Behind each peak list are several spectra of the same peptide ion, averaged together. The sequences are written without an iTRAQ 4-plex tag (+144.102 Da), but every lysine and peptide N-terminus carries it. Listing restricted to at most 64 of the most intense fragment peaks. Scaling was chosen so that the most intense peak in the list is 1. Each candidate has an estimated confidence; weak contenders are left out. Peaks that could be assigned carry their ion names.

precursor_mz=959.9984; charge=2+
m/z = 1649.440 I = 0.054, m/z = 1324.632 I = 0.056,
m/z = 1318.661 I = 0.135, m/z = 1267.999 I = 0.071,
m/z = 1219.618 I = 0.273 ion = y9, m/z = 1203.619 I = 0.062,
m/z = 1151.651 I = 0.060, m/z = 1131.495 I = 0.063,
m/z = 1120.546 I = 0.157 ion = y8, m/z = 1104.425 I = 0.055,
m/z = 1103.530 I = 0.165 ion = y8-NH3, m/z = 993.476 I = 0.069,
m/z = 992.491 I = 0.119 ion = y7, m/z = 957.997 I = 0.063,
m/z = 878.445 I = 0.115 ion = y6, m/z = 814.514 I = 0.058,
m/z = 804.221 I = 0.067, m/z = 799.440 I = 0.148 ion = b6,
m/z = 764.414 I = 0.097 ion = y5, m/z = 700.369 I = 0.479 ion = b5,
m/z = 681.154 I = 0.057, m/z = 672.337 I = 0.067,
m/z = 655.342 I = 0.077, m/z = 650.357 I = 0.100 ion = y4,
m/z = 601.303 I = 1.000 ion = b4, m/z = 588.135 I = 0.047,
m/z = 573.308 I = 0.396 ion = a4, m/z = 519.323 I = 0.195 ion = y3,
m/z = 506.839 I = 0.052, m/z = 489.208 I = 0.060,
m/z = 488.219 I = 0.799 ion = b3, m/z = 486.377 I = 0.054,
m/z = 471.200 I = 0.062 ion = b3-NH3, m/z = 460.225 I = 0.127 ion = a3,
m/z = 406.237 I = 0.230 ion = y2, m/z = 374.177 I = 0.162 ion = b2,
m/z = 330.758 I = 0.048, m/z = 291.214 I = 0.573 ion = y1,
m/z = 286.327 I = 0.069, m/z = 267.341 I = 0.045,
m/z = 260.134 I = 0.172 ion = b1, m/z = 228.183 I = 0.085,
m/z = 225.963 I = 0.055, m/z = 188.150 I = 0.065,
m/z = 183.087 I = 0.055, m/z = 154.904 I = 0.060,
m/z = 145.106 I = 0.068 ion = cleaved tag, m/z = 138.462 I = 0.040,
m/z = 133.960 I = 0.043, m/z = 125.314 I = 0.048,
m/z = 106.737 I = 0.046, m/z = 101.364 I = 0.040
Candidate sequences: {"DNNLVVQNNNMLDK": "99%"}
Modifications: only the fixed ones | Elemental formula: C74[13C]6H135N23[15N]2O27S | Matched intensity: 74% | Bond coverage: 13 of 13

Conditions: Species: Plasmodium falciparum. The fragments were produced by HCD.